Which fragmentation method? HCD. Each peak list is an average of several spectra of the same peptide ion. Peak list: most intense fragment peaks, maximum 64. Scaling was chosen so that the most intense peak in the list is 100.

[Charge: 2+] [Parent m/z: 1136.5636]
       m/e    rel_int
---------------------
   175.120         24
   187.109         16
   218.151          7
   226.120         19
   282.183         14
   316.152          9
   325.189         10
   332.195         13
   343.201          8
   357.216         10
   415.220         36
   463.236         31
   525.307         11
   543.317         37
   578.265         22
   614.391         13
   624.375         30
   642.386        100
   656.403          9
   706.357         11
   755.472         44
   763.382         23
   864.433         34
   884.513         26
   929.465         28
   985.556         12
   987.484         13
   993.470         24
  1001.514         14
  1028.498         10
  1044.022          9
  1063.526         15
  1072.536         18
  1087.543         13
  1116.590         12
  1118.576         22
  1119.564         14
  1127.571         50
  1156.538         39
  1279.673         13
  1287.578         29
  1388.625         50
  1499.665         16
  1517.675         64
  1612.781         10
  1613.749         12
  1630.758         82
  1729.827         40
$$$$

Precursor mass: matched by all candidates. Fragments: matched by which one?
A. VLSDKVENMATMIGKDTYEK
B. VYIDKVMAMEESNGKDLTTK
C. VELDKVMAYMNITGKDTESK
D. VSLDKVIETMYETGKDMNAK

D - VSLDKVIETMYETGKDMNAK.

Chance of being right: 0.99
Peak assignments: 187.11 b(2), 218.15 y(2), 282.18 b(3)-H2O, 316.15 internal SLD, 332.20 y(3), 343.20 internal DKV, 357.22 internal LDK, 415.22 b(4), 463.24 y(4), 525.31 b(5)-H2O, 543.32 b(5), 578.27 y(5), 614.39 a(6), 624.38 b(6)-H2O, 642.39 b(6), 706.36 y(6), 755.47 b(7), 763.38 y(7), 864.43 y(8), 884.51 b(8), 929.47 y(16)^2, 985.56 b(9), 993.47 y(9), 1063.53 b(19)^2, 1127.57 precursor-H2O^2, 1156.54 y(10), 1279.67 b(11), 1287.58 y(11), 1388.63 y(12), 1499.67 y(13)-H2O, 1517.68 y(13), 1630.76 y(14), 1729.83 y(15)